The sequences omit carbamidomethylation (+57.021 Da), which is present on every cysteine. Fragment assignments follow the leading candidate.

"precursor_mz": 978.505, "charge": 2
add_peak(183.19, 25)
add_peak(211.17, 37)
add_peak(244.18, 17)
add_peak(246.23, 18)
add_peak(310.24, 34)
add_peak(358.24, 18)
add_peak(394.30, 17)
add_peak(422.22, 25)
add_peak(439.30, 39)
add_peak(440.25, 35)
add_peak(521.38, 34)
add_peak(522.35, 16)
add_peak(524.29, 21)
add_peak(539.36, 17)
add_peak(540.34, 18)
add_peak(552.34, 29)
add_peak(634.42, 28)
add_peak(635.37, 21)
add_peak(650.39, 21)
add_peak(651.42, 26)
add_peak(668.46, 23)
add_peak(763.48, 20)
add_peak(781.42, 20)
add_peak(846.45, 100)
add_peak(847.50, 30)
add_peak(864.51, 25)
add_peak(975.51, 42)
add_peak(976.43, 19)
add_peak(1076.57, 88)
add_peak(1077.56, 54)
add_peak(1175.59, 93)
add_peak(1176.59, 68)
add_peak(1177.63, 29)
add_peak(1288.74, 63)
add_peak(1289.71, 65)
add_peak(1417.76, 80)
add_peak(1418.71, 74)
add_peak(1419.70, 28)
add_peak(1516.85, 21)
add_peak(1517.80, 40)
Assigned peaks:
y2 +PK	244.18
y3 +N	358.24
y5 +FE	634.42
y7 +PD	846.45
y8 +E	975.51
y9 +T	1076.57
y10 +V	1175.59
y11 +I	1288.74
y12 +E	1417.76
y13 +V	1516.85
b6	539.36
b7 +E	668.46
b8 +I	781.42
b5-H2O	422.22
b6-H2O	521.38
b7-H2O	650.39
b7-NH3	651.42
b8-H2O	763.48
b6-H2O isotope	522.35
y7 isotope	847.50
y8 isotope	976.43
y9 isotope	1077.56
y10 isotope	1176.59
y12 isotope	1418.71
Proposed peptide: AGTPLVEIVTEPDFENPK
Assignment confidence: very high, 99%
Other possibilities: none close
Mods: none
Elemental formula: C88H138N20O30
Monoisotopic mass: 1954.9888 Da
Share of listed intensity explained: 67%
Precursor neutral mass: 1954.995 Da

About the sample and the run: Derived from Nitrosopumilus maritimus SCM1. Sample conditions: strain: SCM1; material: whole cells; medium: trace metal clean medium with 1 mM ammonia. The protease here was trypsin. Tandem mass spectra were obtained on Orbitrap Fusion. Fragment tolerance: 0.5 m/z.